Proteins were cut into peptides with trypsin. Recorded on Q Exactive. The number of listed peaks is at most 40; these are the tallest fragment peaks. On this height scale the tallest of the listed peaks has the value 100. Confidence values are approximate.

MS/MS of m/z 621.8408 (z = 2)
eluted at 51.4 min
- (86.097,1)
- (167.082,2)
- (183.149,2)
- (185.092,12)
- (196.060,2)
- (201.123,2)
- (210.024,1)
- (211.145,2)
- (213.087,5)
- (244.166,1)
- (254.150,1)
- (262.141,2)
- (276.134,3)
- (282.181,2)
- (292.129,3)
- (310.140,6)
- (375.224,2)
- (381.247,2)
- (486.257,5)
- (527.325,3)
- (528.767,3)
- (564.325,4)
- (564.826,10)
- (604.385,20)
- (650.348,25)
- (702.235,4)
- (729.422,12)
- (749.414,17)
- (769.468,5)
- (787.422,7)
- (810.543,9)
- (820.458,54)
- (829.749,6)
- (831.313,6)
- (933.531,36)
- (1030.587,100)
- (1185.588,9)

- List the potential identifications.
  DPPLAVFQLDK, 0.99

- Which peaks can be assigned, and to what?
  {"imm(L/I)": 86.097, "internal-PL-CO": 183.149, "a_2": 185.092, "internal-PL": 211.145, "b_2": 213.087, "y_2": 262.141, "internal-FQ": 276.134, "internal-PLA": 282.181, "b_3-H2O": 292.129, "b_3": 310.140, "y_3": 375.224, "internal-PLAV": 381.247, "y_4-NH3": 486.257, "y_10++": 564.325, "y_5": 650.348, "y_6": 749.414, "y_7": 820.458, "y_8": 933.531, "y_9": 1030.587}

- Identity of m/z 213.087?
  The peak at m/z 213.087 is assigned to b_2, which represents the first 2 residues (DP), charge 1+.